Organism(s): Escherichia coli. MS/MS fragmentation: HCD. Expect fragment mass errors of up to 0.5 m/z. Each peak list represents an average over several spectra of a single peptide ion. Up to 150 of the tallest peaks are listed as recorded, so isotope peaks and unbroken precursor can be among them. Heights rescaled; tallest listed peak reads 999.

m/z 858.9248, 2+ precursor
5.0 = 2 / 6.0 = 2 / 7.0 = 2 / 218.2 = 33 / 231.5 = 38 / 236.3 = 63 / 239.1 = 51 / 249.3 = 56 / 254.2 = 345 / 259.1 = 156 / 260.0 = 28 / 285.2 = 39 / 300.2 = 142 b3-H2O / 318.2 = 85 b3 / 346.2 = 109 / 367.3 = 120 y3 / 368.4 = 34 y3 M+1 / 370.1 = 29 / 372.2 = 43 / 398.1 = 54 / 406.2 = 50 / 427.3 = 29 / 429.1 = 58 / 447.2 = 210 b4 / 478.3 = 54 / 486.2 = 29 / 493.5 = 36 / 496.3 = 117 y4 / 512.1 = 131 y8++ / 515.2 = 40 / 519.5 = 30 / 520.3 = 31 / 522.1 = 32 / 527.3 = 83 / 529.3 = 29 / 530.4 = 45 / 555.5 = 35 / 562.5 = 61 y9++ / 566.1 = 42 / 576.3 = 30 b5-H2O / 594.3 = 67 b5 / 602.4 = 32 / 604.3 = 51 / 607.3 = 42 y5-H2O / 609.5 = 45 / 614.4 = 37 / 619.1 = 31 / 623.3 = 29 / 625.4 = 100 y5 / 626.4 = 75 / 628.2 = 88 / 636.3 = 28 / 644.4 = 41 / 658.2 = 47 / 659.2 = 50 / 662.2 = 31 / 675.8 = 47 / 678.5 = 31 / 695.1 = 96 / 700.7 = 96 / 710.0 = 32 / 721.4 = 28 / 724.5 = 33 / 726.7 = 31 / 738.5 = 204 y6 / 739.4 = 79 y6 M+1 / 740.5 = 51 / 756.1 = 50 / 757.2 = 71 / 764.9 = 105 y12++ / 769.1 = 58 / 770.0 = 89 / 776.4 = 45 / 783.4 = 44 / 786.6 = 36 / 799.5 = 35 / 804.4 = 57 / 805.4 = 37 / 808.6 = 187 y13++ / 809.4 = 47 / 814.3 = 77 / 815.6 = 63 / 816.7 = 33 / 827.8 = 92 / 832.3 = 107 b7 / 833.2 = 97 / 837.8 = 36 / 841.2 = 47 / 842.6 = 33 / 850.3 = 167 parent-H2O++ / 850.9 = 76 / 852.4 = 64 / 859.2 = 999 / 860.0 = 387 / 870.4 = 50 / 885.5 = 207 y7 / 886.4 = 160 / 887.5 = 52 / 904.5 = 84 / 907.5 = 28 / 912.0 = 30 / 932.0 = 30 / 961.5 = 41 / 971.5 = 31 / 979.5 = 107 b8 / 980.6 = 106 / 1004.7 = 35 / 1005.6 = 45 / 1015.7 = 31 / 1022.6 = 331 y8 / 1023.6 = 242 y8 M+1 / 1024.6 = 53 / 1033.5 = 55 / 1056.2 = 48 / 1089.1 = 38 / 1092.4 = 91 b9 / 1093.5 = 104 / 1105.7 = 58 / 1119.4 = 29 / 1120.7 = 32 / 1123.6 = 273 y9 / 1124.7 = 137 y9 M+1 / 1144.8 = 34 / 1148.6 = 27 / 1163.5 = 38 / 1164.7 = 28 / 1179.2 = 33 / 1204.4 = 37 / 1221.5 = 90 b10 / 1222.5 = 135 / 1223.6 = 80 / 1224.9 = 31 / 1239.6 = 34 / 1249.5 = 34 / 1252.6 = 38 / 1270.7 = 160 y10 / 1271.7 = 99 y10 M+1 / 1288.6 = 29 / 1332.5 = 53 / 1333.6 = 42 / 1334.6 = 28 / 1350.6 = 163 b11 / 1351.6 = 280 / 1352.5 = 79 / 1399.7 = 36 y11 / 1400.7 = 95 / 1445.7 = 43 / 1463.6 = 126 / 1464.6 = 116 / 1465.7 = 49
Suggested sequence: TSEEFTHFLEEL(+6)TK (confident)
Formula: C71[13C]6H115N17O27 | Calculated monoisotopic mass: 1715.8350 Da | Matched intensity: 33% | Backbone bonds with an ion: 11 of 13 | Protein: Enolase (eno, P0A6P9) | Position in protein: 269-282 | Protein's organism: Escherichia coli | Order not fixed by the main ion series: L12-K14